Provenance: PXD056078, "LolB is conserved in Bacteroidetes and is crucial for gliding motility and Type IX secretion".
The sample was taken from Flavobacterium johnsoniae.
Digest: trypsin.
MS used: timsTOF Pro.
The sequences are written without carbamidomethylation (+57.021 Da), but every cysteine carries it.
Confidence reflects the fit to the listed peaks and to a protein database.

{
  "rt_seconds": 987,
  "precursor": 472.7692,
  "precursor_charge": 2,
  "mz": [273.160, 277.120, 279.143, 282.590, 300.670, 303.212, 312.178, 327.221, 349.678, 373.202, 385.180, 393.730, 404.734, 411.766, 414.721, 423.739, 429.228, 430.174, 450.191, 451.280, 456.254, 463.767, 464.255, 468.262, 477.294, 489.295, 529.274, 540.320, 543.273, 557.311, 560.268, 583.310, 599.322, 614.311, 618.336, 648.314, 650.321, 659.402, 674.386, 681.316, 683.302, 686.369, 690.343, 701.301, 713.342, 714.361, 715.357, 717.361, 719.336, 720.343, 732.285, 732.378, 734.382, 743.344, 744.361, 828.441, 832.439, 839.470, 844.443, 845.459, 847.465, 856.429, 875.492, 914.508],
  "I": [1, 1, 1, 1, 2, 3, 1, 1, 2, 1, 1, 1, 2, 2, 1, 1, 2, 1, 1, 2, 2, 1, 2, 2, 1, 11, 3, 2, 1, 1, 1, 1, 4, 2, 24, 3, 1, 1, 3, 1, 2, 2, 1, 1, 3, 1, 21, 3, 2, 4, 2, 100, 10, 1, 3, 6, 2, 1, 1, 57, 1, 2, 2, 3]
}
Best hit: VLNEWKR
Conf.: very high
Formula: C43H69N13O11; Theoretical neutral mass: 943.5240 Da; Bond coverage: 5 of 6; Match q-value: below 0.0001; Protein match: Multicopper oxidase, type 3 (Fjoh_3078, A5FFC4); Neutral mass: 943.524 Da; Residues the ladder does not order: K6-R7
Assignments:
300.670 y4-H2O^2
303.212 y2
414.721 y6-NH3^2
430.174 NEW internal
456.254 b4
463.767 precursor-H2O^2
464.255 precursor-NH3^2
489.295 y3
618.336 y4
714.361 y5-H2O
715.357 y5-NH3
732.378 y5
828.441 y6-NH3
845.459 y6